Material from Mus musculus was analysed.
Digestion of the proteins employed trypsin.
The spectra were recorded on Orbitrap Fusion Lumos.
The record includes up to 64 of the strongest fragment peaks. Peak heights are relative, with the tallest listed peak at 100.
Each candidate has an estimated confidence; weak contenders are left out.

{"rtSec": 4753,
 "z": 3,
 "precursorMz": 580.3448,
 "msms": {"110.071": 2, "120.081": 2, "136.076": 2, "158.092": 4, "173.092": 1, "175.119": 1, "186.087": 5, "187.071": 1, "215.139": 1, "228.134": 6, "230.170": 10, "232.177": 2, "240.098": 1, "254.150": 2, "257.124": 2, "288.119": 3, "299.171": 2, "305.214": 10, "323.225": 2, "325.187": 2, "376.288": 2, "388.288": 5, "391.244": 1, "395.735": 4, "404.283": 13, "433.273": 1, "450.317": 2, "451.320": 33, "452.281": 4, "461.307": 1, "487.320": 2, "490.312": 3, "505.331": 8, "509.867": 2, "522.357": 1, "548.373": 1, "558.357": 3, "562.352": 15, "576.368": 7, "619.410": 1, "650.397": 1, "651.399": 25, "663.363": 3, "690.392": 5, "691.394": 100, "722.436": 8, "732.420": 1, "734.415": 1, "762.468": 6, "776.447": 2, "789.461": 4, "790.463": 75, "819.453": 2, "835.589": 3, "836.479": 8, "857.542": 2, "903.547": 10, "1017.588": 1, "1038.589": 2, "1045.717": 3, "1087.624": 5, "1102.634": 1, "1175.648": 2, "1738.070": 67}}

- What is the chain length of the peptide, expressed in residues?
  Residue count: 11.

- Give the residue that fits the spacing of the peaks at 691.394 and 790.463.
  The gap amounts to 99.069; the matching residue is valine (V) at residue mass 99.068.

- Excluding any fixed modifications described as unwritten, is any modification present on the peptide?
  Yes. Modification entry: a TMTpro tag on the N-terminus and a TMTpro tag on K11.

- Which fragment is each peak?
  451.32 [y1 +K[+304.2071]], 651.40 [y3 +AE], 722.44 [y4 +A], 836.48 [y5 +N], 404.28 [b1 +[+304.2071]-V], 505.33 [b2 +T], 576.37 [b3 +A], 691.39 [b4 +D], 790.46 [b5 +V], 903.55 [b6 +I], 1017.59 [b7 +N], 562.35 [y2-H2O], 819.45 [y5-NH3], 487.32 [b2-H2O], 558.36 [b3-H2O], 376.29 [a1], 548.37 [a3], 762.47 [a5], 158.09 [internal NA-CO], 173.09 [internal TA], 186.09 [internal NA], 187.07 [internal AD], 228.13 [internal IN], 257.12 [internal NAA], 288.12 [internal TAD], 299.17 [internal INA], 305.21 [cleaved tag]

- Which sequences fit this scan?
  [+304.2071]-VTADVINAAEK[+304.2071], 0.99

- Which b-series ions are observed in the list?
  b1, b2, b3, b4, b5, b6 and b7.